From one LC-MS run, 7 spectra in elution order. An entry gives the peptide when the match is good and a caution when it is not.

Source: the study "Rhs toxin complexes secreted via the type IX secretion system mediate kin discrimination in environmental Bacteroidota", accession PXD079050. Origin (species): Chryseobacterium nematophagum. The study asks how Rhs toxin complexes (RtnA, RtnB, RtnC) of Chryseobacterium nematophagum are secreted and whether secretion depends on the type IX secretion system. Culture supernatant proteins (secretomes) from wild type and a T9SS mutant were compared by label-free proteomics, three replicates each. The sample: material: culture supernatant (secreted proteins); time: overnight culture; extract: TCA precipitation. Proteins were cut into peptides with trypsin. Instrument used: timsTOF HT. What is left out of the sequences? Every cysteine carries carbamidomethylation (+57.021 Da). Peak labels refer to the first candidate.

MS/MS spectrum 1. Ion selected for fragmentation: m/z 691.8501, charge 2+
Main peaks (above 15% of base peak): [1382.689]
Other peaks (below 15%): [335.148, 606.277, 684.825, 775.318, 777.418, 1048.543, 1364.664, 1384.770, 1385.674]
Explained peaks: 335.148 is y2 | 606.277 is y4 | 777.418 is b7 | 1048.543 is b9 | 775.318 is y6-NH3 | 1382.689 is precursor
Hits:
- VKSYIADRDCR | low

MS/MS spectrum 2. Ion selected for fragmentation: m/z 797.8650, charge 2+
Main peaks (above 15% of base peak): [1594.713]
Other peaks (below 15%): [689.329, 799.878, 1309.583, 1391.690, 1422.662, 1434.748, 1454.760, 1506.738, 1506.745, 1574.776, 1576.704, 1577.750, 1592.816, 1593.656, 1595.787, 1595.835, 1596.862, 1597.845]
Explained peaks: 689.329 is y5 | 1309.583 is y11 | 1422.662 is y12 | 1594.713 is precursor
Hits:
- GDITAAFDDEDNRR | low

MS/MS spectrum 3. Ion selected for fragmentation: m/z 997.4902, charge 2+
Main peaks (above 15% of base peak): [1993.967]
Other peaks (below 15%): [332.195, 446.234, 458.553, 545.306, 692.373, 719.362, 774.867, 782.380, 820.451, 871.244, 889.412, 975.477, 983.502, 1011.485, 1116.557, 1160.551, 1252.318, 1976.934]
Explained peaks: 332.195 is y3 | 446.234 is y4 | 545.306 is y5 | 692.373 is y6 | 983.502 is y8 | 782.380 is y13++ | 1011.485 is b9 | 774.867 is b13++ | 1993.967 is precursor
Hits:
- STIEQSDHLYQFVNNAK | fairly high
Mods: none; Backbone bonds with an ion: 6 of 16; Protein match: DNA polymerase I (polA, A0A3M7LBF6); Organism: Chryseobacterium nematophagum; Order taken from the database: S1-E4, Q5-L9, Y10-Q11, N15-K17

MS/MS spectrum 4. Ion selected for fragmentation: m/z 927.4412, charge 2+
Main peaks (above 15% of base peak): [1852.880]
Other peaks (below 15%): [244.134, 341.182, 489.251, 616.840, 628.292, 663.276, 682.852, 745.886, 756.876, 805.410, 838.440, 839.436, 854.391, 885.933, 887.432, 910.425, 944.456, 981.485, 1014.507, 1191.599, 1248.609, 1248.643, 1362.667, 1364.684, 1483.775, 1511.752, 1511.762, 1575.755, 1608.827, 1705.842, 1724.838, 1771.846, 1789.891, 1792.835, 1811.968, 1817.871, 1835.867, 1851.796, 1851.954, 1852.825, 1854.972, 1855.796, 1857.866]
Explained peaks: 910.425 is y8 | 981.485 is y9 | 1191.599 is y11 | 1248.643 is y12 | 1362.667 is y13 | 745.886 is y14++ | 1724.838 is y16 | 663.276 is b6 | 944.456 is b9 | 854.391 is b16++
Hits:
- ESM[Oxidation]KNGPLAGFEVEAMK | fairly high
Mods: oxidation on M3; Backbone bonds with an ion: 8 of 16; Protein match: Elongation factor G (fusA, A0A3M7LG00); Organism: Chryseobacterium nematophagum; Order taken from the database: S2-M3, P7-L8, G10-M16

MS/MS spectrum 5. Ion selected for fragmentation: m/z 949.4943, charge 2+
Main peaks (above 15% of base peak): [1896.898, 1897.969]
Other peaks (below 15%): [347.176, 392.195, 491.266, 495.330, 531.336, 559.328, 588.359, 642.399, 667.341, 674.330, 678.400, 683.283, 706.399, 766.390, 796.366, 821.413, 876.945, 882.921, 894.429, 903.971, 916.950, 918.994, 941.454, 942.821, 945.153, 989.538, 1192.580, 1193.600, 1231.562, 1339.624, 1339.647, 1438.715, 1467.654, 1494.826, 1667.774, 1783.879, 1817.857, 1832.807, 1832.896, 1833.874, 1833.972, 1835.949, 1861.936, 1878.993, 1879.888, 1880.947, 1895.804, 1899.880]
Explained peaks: 392.195 is y4 | 491.266 is y5 | 766.390 is y7 | 1192.580 is y12 | 1339.647 is y13 | 1438.715 is y14 | 347.176 is b3 | 559.328 is b5 | 706.399 is b6 | 495.330 is b5-CH4SO | 642.399 is b6-CH4SO | 531.336 is a5 | 678.400 is a6 | 1897.969 is precursor
Hits:
- M[Oxidation]KALVFPGQGSQFVGMGK | fairly high
Mods: oxidation on M1; Backbone bonds with an ion: 7 of 17; Protein match: Malonyl CoA-acyl carrier protein transacylase (fabD, A0A3M7TD08); Organism: Chryseobacterium nematophagum; Order taken from the database: M1-A3, P7-S11, Q12-F13, G15-K18

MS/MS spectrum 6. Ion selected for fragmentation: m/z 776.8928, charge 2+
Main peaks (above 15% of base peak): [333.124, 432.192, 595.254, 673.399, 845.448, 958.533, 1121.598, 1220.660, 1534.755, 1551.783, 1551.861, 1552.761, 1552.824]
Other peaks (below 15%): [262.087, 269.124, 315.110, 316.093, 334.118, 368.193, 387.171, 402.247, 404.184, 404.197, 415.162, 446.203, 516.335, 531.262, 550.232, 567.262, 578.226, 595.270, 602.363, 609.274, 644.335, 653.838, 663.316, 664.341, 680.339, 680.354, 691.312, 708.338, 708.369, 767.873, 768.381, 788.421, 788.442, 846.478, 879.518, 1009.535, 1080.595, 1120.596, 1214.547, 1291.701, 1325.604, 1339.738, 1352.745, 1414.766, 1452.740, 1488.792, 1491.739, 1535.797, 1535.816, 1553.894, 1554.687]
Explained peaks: 402.247 is y4 | 602.363 is y6 | 673.399 is y7 | 788.421 is y8 | 845.448 is y9 | 958.533 is y10 | 1121.598 is y11 | 1220.660 is y12 | 1291.701 is y13 | 262.087 is b2 | 333.124 is b3 | 432.192 is b4 | 595.254 is b5 | 708.338 is b6 | 269.124 is b3-CH4SO | 315.110 is b3-H2O | 316.093 is b3-NH3 | 368.193 is b4-CH4SO | 415.162 is b4-NH3 | 578.226 is b5-NH3 | 691.312 is b6-NH3 | 404.197 is a4 | 567.262 is a5 | 768.381 is precursor-NH3++
Hits:
- M[Oxidation]NAVYLGDASLGLGR | high
Mods: oxidation on M1; Backbone bonds with an ion: 9 of 14; Order taken from the database: M1-N2, S10-L11, G12-R15

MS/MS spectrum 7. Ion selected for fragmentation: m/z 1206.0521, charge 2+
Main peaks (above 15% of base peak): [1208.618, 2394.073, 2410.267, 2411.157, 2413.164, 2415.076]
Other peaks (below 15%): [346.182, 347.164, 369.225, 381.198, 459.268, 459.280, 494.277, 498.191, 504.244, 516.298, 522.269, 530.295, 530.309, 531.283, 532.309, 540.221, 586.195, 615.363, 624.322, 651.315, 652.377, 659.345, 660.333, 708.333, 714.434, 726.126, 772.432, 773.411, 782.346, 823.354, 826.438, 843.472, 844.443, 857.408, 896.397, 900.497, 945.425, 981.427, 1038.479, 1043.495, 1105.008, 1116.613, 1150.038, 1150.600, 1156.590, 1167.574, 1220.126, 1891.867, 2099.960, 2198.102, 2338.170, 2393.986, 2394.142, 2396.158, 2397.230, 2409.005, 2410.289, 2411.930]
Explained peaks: 346.182 is y3 | 459.268 is y4 | 530.309 is y5 | 659.345 is y6 | 772.432 is y7 | 843.472 is y8 | 1156.590 is y11 | 945.425 is y17++ | 522.269 is b5 | 651.315 is b6 | 782.346 is b7 | 896.397 is b8 | 826.438 is y8-NH3 | 494.277 is a5
Hits:
- GFGFIEMNDDEGQQAIEALNGR | fairly high
Mods: none; Backbone bonds with an ion: 11 of 21; Protein match: RNA-binding protein (D1631_10345, A0A3M7TI25); Organism: Chryseobacterium nematophagum; Order taken from the database: G1-I5, D9-E11, G12-Q14, N20-R22